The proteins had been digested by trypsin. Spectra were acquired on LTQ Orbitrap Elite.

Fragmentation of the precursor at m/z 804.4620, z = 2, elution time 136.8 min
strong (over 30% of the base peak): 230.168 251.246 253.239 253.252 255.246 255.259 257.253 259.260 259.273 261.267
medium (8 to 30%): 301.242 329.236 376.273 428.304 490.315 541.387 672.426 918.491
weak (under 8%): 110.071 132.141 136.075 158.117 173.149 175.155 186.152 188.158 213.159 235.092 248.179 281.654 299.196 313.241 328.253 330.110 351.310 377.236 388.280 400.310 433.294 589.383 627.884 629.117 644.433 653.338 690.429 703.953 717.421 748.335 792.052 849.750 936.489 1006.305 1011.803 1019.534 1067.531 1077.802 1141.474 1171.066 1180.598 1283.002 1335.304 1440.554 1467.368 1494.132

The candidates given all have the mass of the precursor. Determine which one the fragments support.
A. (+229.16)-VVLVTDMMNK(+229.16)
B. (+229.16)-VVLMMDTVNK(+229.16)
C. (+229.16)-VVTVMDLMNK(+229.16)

B; (+229.16)-VVLMMDTVNK(+229.16).

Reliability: 99%
Ions assigned:
* 230.17 = whole tag
* 301.24 = a1+
* 329.24 = b1+
* 376.27 = y1+
* 400.31 = a2+
* 428.30 = b2+
* 490.32 = y2+
* 541.39 = b3+
* 589.38 = y3+
* 644.43 = a4+
* 672.43 = b4+
* 690.43 = y4+
* 918.49 = b6+
* 936.49 = y6+
* 1019.53 = b7+
* 1067.53 = y7+